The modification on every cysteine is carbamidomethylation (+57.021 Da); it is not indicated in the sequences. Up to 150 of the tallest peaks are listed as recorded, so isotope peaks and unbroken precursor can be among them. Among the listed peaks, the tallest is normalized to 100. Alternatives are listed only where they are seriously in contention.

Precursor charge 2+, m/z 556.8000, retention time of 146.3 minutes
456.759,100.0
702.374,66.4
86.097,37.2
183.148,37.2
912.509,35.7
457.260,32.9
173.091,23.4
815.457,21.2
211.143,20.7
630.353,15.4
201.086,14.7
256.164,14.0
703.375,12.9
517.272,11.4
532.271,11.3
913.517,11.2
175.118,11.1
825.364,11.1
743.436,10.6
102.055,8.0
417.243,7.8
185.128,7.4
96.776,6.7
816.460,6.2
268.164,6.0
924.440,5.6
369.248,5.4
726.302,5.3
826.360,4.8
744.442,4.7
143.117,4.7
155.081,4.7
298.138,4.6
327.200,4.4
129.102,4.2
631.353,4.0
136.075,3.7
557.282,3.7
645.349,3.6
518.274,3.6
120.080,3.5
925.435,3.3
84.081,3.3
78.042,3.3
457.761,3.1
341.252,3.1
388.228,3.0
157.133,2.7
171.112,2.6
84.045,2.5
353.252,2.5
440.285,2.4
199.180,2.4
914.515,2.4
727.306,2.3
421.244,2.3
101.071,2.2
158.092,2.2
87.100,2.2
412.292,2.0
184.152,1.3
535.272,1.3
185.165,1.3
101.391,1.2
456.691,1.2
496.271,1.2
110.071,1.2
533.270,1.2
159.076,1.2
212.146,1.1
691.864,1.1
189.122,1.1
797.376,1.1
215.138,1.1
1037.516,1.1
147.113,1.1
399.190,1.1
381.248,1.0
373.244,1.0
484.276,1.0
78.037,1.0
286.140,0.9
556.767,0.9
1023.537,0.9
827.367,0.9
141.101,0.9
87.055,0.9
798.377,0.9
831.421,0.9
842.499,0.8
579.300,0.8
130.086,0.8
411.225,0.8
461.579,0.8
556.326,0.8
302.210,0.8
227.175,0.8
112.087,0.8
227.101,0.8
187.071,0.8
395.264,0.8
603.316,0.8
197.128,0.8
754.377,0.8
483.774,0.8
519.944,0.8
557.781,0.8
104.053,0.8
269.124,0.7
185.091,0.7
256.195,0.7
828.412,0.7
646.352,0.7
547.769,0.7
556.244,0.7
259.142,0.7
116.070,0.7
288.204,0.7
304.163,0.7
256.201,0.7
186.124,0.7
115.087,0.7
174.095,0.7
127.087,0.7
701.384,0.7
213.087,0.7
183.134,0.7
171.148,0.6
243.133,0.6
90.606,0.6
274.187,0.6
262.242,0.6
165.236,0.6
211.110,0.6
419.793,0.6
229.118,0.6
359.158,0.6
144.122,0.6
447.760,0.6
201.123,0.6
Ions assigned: 84.045 Imm-E-H2O, 86.097 Imm-L/I, 87.100 Imm-L/I 13C, 102.055 Imm-E, 112.087 Imm-R-NH3, 143.117 internal LG-CO, 144.122 internal LG-CO 13C, 158.092 y1-NH3, 171.112 internal LG, 173.091 a2, 174.095 a2 13C, 175.118 y1, 183.148 internal PL-CO, 184.152 internal PL-CO 13C, 201.086 b2, 201.123 internal ID-CO, 211.143 internal PL, 212.146 internal PL 13C, 215.138 internal LE-CO, 227.101 internal EP, 229.118 internal ID, 243.133 internal LE, 268.164 internal PLG, 286.140 internal GID, 298.138 b3, 304.163 y2, 381.248 internal PLGI, 411.225 b4, 417.243 y3, 456.759 y8++, 457.260 y8++ 13C, 457.761 y8++ 13C2, 496.271 internal PLGID, 532.271 y4, 533.270 y4 13C, 645.349 y5, 646.352 y5 13C, 702.374 y6, 703.375 y6 13C, 815.457 y7, 816.460 y7 13C, 912.509 y8, 913.517 y8 13C, 914.515 y8 13C2, 1023.537 y9-H2O
First choice: AEPLGIDLER
Probability: 99%
Molecular formula: C48H81N13O17
Precursor error: -1.7 ppm
Precursor neutral mass: 1111.585 Da
Residues whose order the peaks leave open: A1-E2

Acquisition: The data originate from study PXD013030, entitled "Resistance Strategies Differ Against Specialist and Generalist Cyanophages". Recorded for this sample: organism: Synechococcus; treatment: cyanophage infection. The proteins had been digested by trypsin. How were the spectra acquired? On Q Exactive, using HCD.